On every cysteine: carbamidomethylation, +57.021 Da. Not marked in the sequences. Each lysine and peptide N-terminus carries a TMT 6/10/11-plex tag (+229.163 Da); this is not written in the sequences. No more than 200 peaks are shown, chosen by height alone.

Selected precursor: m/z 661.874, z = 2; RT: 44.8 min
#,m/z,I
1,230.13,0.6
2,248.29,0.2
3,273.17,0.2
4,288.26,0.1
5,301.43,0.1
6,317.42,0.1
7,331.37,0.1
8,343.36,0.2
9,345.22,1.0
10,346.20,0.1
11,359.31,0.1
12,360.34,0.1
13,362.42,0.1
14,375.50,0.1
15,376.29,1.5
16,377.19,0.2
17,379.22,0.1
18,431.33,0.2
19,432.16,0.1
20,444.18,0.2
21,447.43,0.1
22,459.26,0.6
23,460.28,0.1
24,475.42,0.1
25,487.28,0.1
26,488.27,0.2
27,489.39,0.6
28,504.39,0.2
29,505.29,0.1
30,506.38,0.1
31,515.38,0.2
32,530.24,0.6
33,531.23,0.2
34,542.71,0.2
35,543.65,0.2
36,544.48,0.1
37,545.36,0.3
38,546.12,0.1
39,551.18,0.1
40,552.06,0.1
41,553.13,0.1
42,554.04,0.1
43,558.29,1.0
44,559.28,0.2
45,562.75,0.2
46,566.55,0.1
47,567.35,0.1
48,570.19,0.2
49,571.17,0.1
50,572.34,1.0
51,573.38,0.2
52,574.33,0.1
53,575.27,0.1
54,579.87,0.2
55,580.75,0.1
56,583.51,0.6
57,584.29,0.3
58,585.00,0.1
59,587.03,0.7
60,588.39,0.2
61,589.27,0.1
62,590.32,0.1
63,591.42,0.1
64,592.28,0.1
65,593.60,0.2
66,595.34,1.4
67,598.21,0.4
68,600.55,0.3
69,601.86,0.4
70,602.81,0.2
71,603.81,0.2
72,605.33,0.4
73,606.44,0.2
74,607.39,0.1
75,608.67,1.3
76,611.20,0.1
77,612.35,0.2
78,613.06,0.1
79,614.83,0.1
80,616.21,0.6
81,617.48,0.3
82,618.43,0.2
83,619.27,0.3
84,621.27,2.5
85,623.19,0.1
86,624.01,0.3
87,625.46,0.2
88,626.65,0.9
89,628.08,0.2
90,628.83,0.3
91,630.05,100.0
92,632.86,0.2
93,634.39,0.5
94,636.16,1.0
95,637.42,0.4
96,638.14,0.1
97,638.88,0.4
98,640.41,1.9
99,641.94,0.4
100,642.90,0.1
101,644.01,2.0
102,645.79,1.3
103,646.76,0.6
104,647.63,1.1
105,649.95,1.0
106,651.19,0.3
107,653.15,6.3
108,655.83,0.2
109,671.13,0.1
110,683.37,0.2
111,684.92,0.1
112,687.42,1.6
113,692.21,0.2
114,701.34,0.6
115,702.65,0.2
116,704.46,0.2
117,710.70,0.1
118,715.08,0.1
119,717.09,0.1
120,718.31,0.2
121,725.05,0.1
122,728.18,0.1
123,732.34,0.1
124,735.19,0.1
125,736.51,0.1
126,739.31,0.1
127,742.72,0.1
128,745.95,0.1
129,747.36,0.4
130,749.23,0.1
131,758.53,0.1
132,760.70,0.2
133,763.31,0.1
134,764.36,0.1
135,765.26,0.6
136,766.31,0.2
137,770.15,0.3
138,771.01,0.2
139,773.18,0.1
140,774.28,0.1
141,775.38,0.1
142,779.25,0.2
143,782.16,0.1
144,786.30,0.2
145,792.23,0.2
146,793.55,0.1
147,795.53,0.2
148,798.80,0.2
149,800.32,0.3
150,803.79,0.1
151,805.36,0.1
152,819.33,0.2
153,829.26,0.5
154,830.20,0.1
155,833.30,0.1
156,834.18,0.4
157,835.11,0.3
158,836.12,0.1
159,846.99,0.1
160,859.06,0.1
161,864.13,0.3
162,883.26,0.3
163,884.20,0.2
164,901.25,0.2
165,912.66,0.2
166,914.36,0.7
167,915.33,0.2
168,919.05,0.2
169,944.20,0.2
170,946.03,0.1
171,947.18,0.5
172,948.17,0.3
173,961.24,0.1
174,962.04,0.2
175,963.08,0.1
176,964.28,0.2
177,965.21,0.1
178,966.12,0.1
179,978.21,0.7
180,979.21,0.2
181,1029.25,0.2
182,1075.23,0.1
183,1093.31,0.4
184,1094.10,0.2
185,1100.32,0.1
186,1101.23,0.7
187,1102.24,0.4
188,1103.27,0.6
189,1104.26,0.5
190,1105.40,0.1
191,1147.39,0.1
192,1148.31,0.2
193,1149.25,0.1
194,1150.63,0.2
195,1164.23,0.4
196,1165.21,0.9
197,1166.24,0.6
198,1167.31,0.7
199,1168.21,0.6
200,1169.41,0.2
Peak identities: 653.15 [p-H2O++]
Rank 1: DNVEM(+15.99)IK (prob. 70%)
Precursor neutral mass: 1321.733 Da

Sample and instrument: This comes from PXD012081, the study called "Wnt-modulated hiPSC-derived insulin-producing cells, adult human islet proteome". The sample comes from Homo sapiens. The sample: run type: fraction series; material: hiPSC-derived pancreatic endocrine cells and adult pancreatic islets (mixed in TMT pool); extract: basic pH reversed-phase peptide fraction. For digestion, trypsin was used. The instrument was Orbitrap Fusion, and the fragmentation method was CID. MS2 resolution: low (0.5 m/z tolerance).